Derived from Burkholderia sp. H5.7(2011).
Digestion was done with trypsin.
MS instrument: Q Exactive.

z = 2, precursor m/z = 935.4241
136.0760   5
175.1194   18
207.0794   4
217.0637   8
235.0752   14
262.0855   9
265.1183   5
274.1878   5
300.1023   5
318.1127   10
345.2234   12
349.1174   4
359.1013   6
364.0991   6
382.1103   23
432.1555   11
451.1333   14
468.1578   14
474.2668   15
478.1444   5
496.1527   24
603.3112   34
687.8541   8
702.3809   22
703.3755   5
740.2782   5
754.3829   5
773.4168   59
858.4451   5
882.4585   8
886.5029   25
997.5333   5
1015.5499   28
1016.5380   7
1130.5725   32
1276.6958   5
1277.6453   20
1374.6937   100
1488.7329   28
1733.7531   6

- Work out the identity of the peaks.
  - 175.1194: y1
- 274.1878: y2
- 345.2234: y3
- 474.2668: y4
- 603.3112: y5
- 702.3809: y6
- 773.4168: y7
- 886.5029: y8
- 1015.5499: y9
- 1130.5725: y10
- 1277.6453: y11
- 1374.6937: y12
- 687.8541: y12(2+)
- 1488.7329: y13
- 235.0752: b2
- 382.1103: b3
- 496.1527: b4
- 740.2782: b6
- 997.5333: y9-18
- 217.0637: b2-18
- 318.1127: b3-64
- 364.0991: b3-18
- 432.1555: b4-64
- 478.1444: b4-18
- 207.0794: a2
- 468.1578: a4
- 262.0855: int(M[Oxidation]N)
- 349.1174: int(SM[Oxidation]N)

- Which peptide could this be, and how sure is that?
  1. M[Oxidation]SM[Oxidation]NPFDEIAVEEAVR: confident, 99%

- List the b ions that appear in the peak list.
  b2, b3, b4 and b6.

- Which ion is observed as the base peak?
  m/z 1374.6937 is due to y12, that is, the last 12 residues (PFDEIAVEEAVR), charge 1+.

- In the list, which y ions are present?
  y1, y2, y3, y4, y5, y6, y7, y8, y9, y10, y11, y12 and y13.

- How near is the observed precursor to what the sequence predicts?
  Referenced to the computed m/z of 935.4215, the error is +2.8 ppm.